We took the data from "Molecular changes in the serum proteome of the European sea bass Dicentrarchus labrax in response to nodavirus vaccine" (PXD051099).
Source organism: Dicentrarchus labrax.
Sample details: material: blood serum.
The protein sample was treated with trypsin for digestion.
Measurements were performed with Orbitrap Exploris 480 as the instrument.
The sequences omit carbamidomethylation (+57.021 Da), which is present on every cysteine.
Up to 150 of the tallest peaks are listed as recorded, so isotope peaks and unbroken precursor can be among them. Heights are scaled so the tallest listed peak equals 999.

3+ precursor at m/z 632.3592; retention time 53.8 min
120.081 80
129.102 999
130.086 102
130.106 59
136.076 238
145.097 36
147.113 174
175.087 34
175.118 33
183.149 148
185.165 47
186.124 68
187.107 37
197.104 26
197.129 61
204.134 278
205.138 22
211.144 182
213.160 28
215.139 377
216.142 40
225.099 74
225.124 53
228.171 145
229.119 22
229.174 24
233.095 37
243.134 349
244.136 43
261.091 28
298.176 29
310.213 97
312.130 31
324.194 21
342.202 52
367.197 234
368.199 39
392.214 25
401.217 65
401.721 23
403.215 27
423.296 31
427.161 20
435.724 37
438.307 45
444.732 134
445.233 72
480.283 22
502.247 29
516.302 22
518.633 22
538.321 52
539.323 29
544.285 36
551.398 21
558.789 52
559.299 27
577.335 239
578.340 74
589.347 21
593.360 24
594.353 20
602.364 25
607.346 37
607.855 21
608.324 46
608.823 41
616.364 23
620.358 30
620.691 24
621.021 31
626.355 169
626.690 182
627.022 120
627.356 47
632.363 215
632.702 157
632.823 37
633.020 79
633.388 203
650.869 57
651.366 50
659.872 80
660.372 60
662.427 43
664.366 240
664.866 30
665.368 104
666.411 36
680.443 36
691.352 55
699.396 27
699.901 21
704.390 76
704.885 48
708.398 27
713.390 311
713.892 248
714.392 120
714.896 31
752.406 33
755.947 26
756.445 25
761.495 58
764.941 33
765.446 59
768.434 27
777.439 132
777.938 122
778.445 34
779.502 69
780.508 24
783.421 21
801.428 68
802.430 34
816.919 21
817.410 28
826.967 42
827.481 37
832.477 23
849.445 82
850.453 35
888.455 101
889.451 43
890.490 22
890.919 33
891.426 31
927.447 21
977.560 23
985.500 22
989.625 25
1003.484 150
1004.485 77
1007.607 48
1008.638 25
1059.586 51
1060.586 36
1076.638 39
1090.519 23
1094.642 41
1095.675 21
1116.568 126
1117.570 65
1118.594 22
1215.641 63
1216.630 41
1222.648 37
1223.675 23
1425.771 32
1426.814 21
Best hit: ELVKPLVLDSHSPIYGK [firm, 99%]
Molecular formula: C88H143N21O25; Calculated monoisotopic mass: 1894.0564 Da; Precursor mass error: -0.3 ppm; Backbone bonds with an ion: 15 of 16; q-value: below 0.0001
Peaks accounted for: 129.102 [y1-H2O], 215.139 [a2], 243.134 [b2], 713.390 [y13(2+)], 204.134 [y2], 713.892 [y13(2+) M+1], 664.366 [y6], 577.335 [y5], 136.076 [Imm-Y], 367.197 [y3], 632.363 [p(3+)], 211.144 [internal PL], 626.690 [p-H2O(3+) M+1], 147.113 [y1], 626.355 [p-H2O(3+)], 632.702 [p(3+) M+1], 1003.484 [y9], 183.149 [internal PL-CO], 228.171 [internal VK], 444.732 [y8(2+)], 777.439 [y14(2+)], 1116.568 [y10], 777.938 [y14(2+) M+1], 627.022 [p-H2O(3+) M+2], 714.392 [y13(2+) M+2], 665.368 [y6 M+1], 130.086 [y1-NH3], 888.455 [y8], 310.213 [internal PLV], 659.872 [b12(2+)], 1004.485 [y9 M+1], 704.390 [y13-H2O(2+)], 225.099 [internal SH], 578.340 [y5 M+1], 445.233 [y8(2+) M+1], 779.502 [b7], 801.428 [y7], 186.124 [y2-H2O], 1117.570 [y10 M+1], 401.217 [y7(2+)], 1215.641 [y11], 660.372 [b12(2+) M+1], 765.446 [b14(2+) M+1], 130.106 [y1-H2O M+1], 761.495 [b7-H2O], 650.869 [b12-H2O(2+)], 225.124 [b2-H2O], 538.321 [internal PLVLD], 342.202 [b3], 558.789 [y10(2+)], 651.366 [b12-H2O(2+) M+1], 1007.607 [b9], 185.165 [internal LV-CO], 627.356 [p-H2O(3+) M+3], 608.324 [y11(2+)], 438.307 [internal LVKP], 889.451 [y8 M+1], 244.136 [b2 M+1], 662.427 [b6-H2O], 826.967 [y15(2+)], 608.823 [y11(2+) M+1], 1094.642 [b10], 216.142 [a2 M+1], 1076.638 [b10-H2O], 368.199 [y3 M+1], 187.107 [y2-NH3], 607.346 [b11-H2O(2+)], 435.724 [y8-H2O(2+)], 778.445 [y14(2+) M+2], 802.430 [y7 M+1], 764.941 [b14(2+)], 1425.771 [y13], 714.896 [y13(2+) M+3], 423.296 [internal PLVL], 312.130 [internal SHS], 298.176 [internal SPI], 502.247 [y9(2+)], 539.323 [internal PLVLD M+1], 213.160 [internal LV], 768.434 [y14-H2O(2+)], 708.398 [b13(2+)], 699.396 [b13-H2O(2+)], 197.104 [internal SH-CO], 392.214 [y7-H2O(2+)], 780.508 [b7 M+1], 229.174 [internal VK M+1], 401.721 [y7(2+) M+1], 205.138 [y2 M+1], 480.283 [y4], 229.119 [internal LD], 699.901 [b13-H2O(2+) M+1], 589.347 [y16(3+)], 783.421 [y7-H2O], 324.194 [b3-H2O]